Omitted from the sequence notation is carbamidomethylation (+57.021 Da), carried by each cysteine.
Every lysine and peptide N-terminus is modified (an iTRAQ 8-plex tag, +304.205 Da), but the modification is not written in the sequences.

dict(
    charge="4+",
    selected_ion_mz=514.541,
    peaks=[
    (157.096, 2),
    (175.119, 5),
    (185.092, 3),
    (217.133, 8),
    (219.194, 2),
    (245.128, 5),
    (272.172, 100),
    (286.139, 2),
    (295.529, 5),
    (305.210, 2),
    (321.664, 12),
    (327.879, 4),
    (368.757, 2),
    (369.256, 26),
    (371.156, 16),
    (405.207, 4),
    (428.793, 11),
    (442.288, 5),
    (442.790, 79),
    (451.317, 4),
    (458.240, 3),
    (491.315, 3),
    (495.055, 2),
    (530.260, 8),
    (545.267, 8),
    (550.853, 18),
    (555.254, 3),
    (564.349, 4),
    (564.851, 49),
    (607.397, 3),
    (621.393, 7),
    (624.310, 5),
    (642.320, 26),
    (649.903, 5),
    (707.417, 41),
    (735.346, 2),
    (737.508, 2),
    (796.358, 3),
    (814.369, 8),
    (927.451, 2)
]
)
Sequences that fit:
* KFPFLGDPSADPR	99%
Modified residues: only the fixed ones; Molecular formula: C81[13C]14H147N23[15N]2O25; Calculated monoisotopic mass: 2054.1410 Da; Explained intensity: 86%; Bonds covered: 11 of 12; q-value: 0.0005; Stretches of unproven order: A10-D11
Explained peaks:
175.119 y1
272.172 y2
458.240 y4
545.267 y5
642.320 y6
321.664 y6++
814.369 y8
927.451 y9
737.508 b1
369.256 b1++
442.790 b2++
491.315 b3++
564.851 b4++
621.393 b5++
649.903 b6++
707.417 b7++
624.310 y6-H2O
796.358 y8-H2O
157.096 int(PS-CO)
185.092 int(PS)
217.133 int(FP-CO)
245.128 int(FP)
286.139 int(LGD)
371.156 int(DPSA)
530.260 int(PFLGD)
305.210 cleaved tag

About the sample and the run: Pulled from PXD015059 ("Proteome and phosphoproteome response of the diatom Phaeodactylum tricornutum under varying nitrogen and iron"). Sample origin: Phaeodactylum tricornutum. Conditions of this sample: material: cells. Peptides were produced with trypsin as the protease. Tandem mass spectra were obtained on LTQ Orbitrap Velos.